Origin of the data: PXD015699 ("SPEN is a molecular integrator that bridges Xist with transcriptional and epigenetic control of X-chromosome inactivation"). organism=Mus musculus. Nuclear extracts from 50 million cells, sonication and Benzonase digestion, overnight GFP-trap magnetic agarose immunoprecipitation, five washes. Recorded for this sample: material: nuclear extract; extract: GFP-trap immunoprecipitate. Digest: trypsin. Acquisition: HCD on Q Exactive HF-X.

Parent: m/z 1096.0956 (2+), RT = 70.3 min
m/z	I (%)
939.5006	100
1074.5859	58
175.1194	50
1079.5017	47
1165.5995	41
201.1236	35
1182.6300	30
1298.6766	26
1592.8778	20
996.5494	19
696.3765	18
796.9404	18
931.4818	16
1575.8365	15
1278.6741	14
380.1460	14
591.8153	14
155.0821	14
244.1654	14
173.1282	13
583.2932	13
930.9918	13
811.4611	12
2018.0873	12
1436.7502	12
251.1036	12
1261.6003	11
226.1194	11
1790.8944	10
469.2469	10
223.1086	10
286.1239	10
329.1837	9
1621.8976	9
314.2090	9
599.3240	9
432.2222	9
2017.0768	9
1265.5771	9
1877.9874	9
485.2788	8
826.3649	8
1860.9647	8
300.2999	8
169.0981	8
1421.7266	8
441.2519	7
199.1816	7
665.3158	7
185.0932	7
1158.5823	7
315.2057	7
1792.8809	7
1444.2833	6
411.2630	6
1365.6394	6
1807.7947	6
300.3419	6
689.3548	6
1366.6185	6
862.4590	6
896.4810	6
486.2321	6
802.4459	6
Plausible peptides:
1) TVIPGMPTVIPPGLTREQER: confident
Modified residues: none | Monoisotopic mass: 2190.1831 Da | Error: -2.9 ppm | Bond coverage: 11 of 19 | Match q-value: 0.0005
Ion assignments: 175.1194 (y1), 432.2222 (y3), 931.4818 (y7), 1182.6300 (y10), 591.8153 (y10^2), 1592.8778 (y14), 796.9404 (y14^2), 862.4590 (y15^2), 1877.9874 (y17), 939.5006 (y17^2), 201.1236 (b2), 314.2090 (b3), 411.2630 (b4), 599.3240 (b6), 696.3765 (b7), 896.4810 (b9), 2017.0768 (b19), 1165.5995 (y10-17), 583.2932 (y10-17^2), 1278.6741 (y11-17), 1575.8365 (y14-17), 1860.9647 (y17-17), 930.9918 (y17-17^2), 173.1282 (a2), 155.0821 (internal-PG), 286.1239 (internal-PGM), 2018.0873 (b19 13C)